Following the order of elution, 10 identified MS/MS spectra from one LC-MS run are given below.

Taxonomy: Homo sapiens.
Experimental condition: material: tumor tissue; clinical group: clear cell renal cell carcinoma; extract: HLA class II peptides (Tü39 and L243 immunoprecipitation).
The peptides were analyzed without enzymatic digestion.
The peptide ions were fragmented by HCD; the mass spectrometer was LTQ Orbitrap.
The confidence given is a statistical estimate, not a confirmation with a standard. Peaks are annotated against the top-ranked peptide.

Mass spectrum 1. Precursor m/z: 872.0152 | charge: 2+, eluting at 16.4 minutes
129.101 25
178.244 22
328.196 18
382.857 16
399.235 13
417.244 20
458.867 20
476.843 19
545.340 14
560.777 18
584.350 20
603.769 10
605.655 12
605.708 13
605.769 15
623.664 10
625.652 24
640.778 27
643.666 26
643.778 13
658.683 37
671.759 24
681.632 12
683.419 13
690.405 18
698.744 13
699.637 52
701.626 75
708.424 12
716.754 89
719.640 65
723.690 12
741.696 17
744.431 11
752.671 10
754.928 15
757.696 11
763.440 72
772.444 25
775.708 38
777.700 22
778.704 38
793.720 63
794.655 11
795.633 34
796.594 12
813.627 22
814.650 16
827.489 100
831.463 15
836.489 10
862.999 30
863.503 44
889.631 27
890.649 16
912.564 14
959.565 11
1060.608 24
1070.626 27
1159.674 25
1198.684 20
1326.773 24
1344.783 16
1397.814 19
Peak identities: y4 at 417.244, y5 +K at 545.340, y7 +AQ at 744.431, y8 +S at 831.463, y9 +K at 959.565, y10 +T at 1060.608, y11 +V at 1159.674, y13 +GK at 1344.783, y14^2 +A at 708.424, y16^2 +AG at 772.444, b4 at 328.196, b5 +A at 399.235, b7 +GK at 584.350, b8 +V at 683.419, b10 +TK at 912.564, b12 +SA at 1070.626, b13 +Q at 1198.684, b14 +K at 1326.773, b15 +A at 1397.814, b16^2 +Q at 763.440, b17^2 +K at 827.489, b15-18^2 at 690.405, b16-17^2 at 754.928, parent-18^2 at 862.999, parent-17^2 at 863.503
ID: KAAGAGKVTKSAQKAQKA
Chance of being right: 99%
Other contenders: none found
Matched intensity: 38%
Bond coverage: 14 of 17
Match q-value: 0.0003
Order not fixed by the main ion series: K1-A2, A3-G4, G6-K7

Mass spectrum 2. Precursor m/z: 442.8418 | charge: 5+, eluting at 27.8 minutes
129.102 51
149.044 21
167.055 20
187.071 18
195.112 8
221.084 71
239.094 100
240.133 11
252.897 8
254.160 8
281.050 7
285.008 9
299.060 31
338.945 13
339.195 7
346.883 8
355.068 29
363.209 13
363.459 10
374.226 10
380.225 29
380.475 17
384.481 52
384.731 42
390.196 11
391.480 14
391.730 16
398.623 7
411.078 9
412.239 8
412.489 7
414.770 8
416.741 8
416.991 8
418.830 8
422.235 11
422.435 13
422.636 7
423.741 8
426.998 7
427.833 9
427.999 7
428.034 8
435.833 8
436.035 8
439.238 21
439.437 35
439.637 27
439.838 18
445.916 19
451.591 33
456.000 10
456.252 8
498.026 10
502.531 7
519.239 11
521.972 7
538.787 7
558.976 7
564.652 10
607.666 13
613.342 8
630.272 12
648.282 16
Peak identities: y4 at 390.196, y5 +E at 519.239, y6 +E at 648.282, b2 +RP at 254.160, b10^3 at 451.591, b13^3 +PLE at 564.652, b14^3 +E at 607.666, y2-18 at 187.071, y6-18 at 630.272, parent-18^5 at 439.238, parent-17^5 at 439.437, parent-17^5 iso1 at 439.637, parent-17^5 iso2 at 439.838
ID: RPPRERRFEKPLEEKGEG
Chance of being right: 90%
Other contenders: none found
Matched intensity: 22%
Bond coverage: 5 of 17
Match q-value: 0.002
Order not fixed by the main ion series: R1-P2, P3-K10, P11-L12, K15-G18

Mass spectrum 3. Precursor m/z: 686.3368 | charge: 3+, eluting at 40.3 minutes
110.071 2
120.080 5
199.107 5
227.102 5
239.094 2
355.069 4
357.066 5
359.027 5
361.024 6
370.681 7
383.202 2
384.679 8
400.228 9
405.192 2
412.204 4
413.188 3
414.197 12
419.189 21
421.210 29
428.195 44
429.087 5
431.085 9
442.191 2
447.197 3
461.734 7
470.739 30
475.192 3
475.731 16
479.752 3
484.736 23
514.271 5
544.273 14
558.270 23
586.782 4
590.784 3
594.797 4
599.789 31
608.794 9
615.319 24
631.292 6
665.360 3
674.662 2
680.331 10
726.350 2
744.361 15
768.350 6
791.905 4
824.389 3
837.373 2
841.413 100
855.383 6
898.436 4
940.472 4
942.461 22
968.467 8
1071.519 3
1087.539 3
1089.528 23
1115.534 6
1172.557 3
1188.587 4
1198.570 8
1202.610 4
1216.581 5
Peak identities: y4 at 400.228, y5 +N at 514.271, y6 +T at 615.319, y7 +E at 744.361, y8 +P at 841.413, y8^2 at 421.210, y9 +T at 942.461, y10 +F at 1089.528, y11 +I at 1202.610, y14^2 +RHS at 791.905, b4 at 475.192, b5 +R at 631.292, b6 +H at 768.350, b6^2 at 384.679, b7 +S at 855.383, b7^2 at 428.195, b8 +I at 968.467, b8^2 at 484.736, b9 +F at 1115.534, b9^2 at 558.270, b10 +T at 1216.581, b10^2 at 608.794, y4-17 at 383.202, y7-18 at 726.350, y8-17 at 824.389, y8-18^2 at 412.204, y10-18 at 1071.519, b7-18 at 837.373, b7-18^2 at 419.189, b8-18^2 at 475.731, b10-18 at 1198.570, b10-18^2 at 599.789, a4 at 447.197, a8 at 940.472, a9 at 1087.539, a10 at 1188.587, parent-18^3 at 680.331, TP internal at 199.107, EP internal at 227.102, PETN internal at 442.191, imm(H) at 110.071, imm(F) at 120.080
ID: [-17.0265]-QEPHRHSIFTPETNPRAG
Chance of being right: 99%
Other contenders: none found
Matched intensity: 79%
Bond coverage: 11 of 17
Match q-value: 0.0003
Order not fixed by the main ion series: Q1-H4, P15-G18

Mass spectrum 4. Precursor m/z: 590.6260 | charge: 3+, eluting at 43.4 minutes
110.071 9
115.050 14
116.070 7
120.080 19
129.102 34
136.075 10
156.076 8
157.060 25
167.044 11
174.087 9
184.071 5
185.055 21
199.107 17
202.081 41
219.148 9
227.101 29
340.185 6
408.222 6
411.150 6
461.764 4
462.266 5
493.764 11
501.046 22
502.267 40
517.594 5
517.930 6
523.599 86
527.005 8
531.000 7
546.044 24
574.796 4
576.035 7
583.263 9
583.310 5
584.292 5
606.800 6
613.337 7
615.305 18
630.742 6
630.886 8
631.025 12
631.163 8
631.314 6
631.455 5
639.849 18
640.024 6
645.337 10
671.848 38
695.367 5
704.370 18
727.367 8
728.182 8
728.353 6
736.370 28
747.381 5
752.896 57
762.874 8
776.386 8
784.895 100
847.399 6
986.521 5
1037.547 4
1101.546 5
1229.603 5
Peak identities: y4 at 408.222, y8 at 986.521, y8^2 at 493.764, y9 +D at 1101.546, y10 +Q at 1229.603, y10^2 at 615.305, y11^2 +I at 671.848, y12^2 +E at 736.370, y13^2 +P at 784.895, y13^3 at 523.599, b2 +SN at 202.081, y8-64^2 at 461.764, y9-64 at 1037.547, y10-64^2 at 583.310, y11-64^2 at 639.849, y12-64^2 at 704.370, y12-18^2 at 727.367, y13-64^2 at 752.896, y13-17^2 at 776.386, b2-18 at 184.071, b2-17 at 185.055, b4-17 at 411.150, a2 at 174.087, PEI internal at 340.185, imm(F) at 120.080, y8-64^2 iso1 at 462.266
ID: SNPEIQDFM[+15.9949]RKKGFG
Chance of being right: 99%
Other contenders: none found
Matched intensity: 56%
Bond coverage: 7 of 14
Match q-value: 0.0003
Order not fixed by the main ion series: S1-N2, F8-K11, K12-G15

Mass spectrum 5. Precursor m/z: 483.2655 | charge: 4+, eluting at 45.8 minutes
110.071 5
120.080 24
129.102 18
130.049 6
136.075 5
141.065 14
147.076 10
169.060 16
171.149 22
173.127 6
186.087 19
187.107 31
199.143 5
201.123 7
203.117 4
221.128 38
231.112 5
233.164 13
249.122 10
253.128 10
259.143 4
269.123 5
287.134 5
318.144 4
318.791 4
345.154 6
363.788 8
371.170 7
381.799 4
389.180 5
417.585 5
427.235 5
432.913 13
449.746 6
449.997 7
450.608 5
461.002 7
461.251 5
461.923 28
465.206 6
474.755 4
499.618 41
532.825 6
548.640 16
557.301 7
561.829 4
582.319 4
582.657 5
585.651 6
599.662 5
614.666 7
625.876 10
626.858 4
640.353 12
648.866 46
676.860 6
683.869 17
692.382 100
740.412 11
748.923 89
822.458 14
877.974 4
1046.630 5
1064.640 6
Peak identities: y1 +Q at 147.076, y10^2 at 648.866, y10^3 at 432.913, y11^2 +S at 692.382, y11^3 at 461.923, y12^2 +I at 748.923, y12^3 at 499.618, y13^2 +F at 822.458, y13^3 at 548.640, y14^3 +T at 582.319, b2 +AN at 186.087, b3 +T at 287.134, y1-17 at 130.049, y10-17^2 at 640.353, y11-17^2 at 683.869, y12-17^2 at 740.412, b2-17 at 169.060, b3-18 at 269.123, IS-28 internal at 173.127, IS internal at 201.123, TF-28 internal at 221.128, TF-18 internal at 231.112, TF internal at 249.122, imm(F) at 120.080, y14^3 iso1 at 582.657
ID: ANTFISPQQRWRAKVQ
Chance of being right: 90%
Other contenders: none found
Matched intensity: 66%
Bond coverage: 6 of 15
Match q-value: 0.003
Order not fixed by the main ion series: A1-N2, P7-V15

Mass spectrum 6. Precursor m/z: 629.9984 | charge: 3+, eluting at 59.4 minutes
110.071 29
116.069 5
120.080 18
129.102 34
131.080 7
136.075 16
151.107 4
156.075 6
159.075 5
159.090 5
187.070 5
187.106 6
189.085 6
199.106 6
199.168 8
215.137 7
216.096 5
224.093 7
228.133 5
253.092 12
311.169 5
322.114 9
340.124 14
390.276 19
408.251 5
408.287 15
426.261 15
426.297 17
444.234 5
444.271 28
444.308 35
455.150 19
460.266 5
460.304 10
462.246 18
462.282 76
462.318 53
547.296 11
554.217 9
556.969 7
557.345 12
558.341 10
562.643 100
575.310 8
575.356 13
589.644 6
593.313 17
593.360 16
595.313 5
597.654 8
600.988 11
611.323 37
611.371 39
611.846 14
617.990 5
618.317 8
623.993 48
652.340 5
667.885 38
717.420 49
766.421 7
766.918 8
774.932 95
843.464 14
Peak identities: y6 at 652.340, y9^2 +WVR at 547.296, y11^2 +IK at 667.885, y12^2 +V at 717.420, y13^2 +D at 774.932, y14^2 +H at 843.464, y14^3 at 562.643, y15^3 +D at 600.988, b3 +SDH at 340.124, b4 +D at 455.150, b5 +V at 554.217, y13-17^2 at 766.421, b3-18 at 322.114, parent-18^3 at 623.993, imm(H) at 110.071, imm(Y) at 136.075, imm(W) at 159.090, y13-17^2 iso1 at 766.918
ID: SDHDVIKWVRYIGRSG
Chance of being right: 90%
Other contenders: none found
Matched intensity: 43%
Bond coverage: 7 of 15
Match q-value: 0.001
Order not fixed by the main ion series: I6-K7, W8-R10, Y11-G16

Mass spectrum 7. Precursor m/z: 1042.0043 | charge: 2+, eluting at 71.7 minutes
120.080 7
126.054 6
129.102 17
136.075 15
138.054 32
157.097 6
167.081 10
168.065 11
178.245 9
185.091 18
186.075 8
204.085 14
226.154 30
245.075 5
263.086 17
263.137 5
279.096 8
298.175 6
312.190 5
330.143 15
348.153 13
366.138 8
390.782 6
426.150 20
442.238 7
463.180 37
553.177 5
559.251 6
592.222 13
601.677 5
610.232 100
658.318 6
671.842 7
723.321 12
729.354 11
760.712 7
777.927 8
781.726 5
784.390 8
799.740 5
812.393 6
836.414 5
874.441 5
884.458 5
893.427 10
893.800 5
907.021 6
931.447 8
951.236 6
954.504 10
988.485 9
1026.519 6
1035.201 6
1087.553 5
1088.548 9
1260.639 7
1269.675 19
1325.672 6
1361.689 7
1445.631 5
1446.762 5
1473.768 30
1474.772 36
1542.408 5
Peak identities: y2 +DE at 263.086, y3 +Y at 426.150, y5 +PS at 610.232, y6 +L at 723.321, b8 at 874.441, b9 +N at 988.485, b10 +V at 1087.553, b14 at 1473.768, y2-18 at 245.075, y5-18 at 592.222, y17-17^2 at 931.447, b13-18^2 at 671.842, LPS internal at 298.175, TLP internal at 312.190, PSY-18 internal at 330.143, PSY internal at 348.153, PSYD internal at 463.180, PPSYN internal at 559.251, PPSYNV internal at 658.318, imm(F) at 120.080, imm(Y) at 136.075, b14 iso1 at 1474.772
ID: GFPKPPSYNVATTLPSYDE
Chance of being right: 90%
Other contenders: none found
Matched intensity: 50%
Bond coverage: 7 of 18
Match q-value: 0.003
Order not fixed by the main ion series: G1-Y8, A11-T13, P15-S16, D18-E19

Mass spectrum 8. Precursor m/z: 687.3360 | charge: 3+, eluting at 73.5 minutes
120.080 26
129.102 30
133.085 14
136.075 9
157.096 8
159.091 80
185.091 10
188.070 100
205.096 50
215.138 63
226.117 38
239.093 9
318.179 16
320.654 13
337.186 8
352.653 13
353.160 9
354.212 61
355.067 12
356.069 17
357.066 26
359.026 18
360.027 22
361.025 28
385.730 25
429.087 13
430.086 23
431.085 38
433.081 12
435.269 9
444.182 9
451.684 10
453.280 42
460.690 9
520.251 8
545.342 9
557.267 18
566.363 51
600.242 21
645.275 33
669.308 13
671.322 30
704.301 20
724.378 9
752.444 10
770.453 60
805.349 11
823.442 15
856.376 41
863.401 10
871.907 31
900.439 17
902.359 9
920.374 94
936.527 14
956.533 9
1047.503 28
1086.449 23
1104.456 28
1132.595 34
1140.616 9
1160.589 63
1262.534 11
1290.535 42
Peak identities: y1 +W at 205.096, y2 +I at 318.179, y4 +KV at 545.342, y6 +PQ at 770.453, y6^2 at 385.730, y7 +W at 956.533, y9 +PS at 1140.616, b4 at 444.182, b5 +I at 557.267, b6 +M[+15.9949] at 704.301, b6^2 at 352.653, b7 +T at 805.349, b8 +D at 920.374, b8^2 at 460.690, b10 +PS at 1104.456, b11 +W at 1290.535, b15^2 at 871.907, b8-64 at 856.376, b8-18 at 902.359, b8-18^2 at 451.684, b10-18 at 1086.449, b15-17^2 at 863.401, a11 at 1262.534, PQK internal at 354.212, PQKV internal at 453.280, PQKVI internal at 566.363, PSWPQK internal at 724.378, imm(W) at 159.091
ID: DGRDIM[+15.9949]TDPSWPQKVIW
Chance of being right: 99%
Other contenders: none found
Matched intensity: 49%
Bond coverage: 10 of 16
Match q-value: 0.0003
Order not fixed by the main ion series: D1-D4, P9-S10, P12-Q13, K14-V15

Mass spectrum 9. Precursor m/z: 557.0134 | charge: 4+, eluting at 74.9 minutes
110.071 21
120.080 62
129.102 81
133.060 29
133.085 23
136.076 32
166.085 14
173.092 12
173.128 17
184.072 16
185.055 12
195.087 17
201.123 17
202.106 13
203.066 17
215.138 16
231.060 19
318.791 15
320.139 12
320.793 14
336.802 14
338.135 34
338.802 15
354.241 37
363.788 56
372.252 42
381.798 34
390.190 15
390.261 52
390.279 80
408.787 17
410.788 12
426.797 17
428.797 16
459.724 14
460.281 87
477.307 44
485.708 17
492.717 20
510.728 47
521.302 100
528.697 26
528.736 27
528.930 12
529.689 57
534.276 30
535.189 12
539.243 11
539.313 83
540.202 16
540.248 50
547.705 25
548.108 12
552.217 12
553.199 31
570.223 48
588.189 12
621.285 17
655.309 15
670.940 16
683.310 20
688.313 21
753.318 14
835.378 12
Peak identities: y1 +N at 133.060, y5 at 570.223, y6 +L at 683.310, b2 +DD at 231.060, b6 at 688.313, b7 +F at 835.378, b10^2 +YKD at 621.285, b17^3 at 655.309, y5-18 at 552.217, y5-17 at 553.199, y7-17 at 753.318, a2 at 203.066, imm(H) at 110.071, imm(F) at 120.080, imm(Y) at 136.076
ID: DDLKTDFYKDLTSLGHNEN
Chance of being right: 90%
Other contenders: none found
Matched intensity: 21%
Bond coverage: 8 of 18
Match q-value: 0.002
Order not fixed by the main ion series: L3-D6, Y8-D10, L11-S13, G15-N17

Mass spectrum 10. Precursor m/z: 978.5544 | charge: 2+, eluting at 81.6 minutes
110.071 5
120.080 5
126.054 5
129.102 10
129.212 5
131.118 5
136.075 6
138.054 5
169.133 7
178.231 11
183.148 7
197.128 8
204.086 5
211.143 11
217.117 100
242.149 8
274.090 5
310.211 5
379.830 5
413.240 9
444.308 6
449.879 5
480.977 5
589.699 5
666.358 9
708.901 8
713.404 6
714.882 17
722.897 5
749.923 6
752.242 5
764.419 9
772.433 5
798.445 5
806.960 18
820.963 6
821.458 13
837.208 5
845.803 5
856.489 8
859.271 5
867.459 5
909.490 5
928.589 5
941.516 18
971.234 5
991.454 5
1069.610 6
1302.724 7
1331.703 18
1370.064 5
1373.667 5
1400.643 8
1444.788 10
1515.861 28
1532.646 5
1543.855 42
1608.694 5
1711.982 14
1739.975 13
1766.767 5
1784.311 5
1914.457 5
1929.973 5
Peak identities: y2 +TP at 217.117, b4 at 413.240, b12 at 1302.724, b14 +LQ at 1543.855, b14^2 at 772.433, b15^2 +P at 820.963, b16 +V at 1739.975, b8-17 at 867.459, a14 at 1515.861, a16 at 1711.982, imm(F) at 120.080
ID: VALECLRVFGTLLQPVTP
Chance of being right: 90%
Other contenders: none found
Matched intensity: 38%
Bond coverage: 5 of 17
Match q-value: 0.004
Order not fixed by the main ion series: V1-E4, C5-L12, L13-Q14, T17-P18